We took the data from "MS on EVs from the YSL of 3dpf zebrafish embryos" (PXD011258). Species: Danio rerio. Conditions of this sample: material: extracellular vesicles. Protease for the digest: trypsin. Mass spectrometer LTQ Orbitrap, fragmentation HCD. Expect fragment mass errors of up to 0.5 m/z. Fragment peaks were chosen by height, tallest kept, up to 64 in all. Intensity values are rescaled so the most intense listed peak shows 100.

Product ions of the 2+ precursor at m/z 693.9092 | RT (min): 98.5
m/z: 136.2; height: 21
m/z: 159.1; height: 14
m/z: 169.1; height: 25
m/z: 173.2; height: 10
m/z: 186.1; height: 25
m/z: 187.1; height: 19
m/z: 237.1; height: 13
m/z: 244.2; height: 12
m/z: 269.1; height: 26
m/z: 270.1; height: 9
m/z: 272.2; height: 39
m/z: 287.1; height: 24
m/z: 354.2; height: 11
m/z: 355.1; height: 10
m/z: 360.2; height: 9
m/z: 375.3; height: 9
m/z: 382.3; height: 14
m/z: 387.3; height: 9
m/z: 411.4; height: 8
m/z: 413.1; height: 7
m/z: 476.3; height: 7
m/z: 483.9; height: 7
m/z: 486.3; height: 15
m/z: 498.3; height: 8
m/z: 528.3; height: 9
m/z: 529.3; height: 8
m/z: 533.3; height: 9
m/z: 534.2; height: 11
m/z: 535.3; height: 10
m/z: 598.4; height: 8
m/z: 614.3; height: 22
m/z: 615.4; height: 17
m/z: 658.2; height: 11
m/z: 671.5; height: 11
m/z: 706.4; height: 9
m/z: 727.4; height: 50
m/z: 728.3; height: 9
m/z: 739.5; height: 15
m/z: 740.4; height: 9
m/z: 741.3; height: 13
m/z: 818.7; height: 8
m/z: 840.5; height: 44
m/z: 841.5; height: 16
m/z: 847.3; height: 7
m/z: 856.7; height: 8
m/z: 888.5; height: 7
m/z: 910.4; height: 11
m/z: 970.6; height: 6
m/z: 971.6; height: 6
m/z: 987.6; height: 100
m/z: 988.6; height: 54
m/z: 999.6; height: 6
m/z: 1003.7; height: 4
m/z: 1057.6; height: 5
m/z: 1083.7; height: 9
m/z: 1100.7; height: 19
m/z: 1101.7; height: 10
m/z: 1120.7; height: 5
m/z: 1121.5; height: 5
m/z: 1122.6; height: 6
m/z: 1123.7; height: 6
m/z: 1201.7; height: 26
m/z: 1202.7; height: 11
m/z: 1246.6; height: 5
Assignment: GQTIFIIQTIPR, firm, 99%
Modifications: none; Monoisotopic mass: 1385.8031 Da; Backbone bonds with an ion: 8 of 11; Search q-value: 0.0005; Taxon: Danio rerio; Neutral mass: 1385.804 Da; Order not shown by the fragments: G1-Q2, T9-I10, P11-R12
Peaks accounted for: 987.6 (y8); 988.6 (y8+i); 727.4 (y6); 840.5 (y7); 272.2 (y2); 269.1 (b3-H2O); 1201.7 (y10); 169.1 (b2-NH3); 186.1 (b2); 287.1 (b3); 614.3 (y5); 1100.7 (y9); 841.5 (y7+i); 486.3 (y4); 1202.7 (y10+i); 1101.7 (y9+i); 728.3 (y6+i); 970.6 (y8-NH3)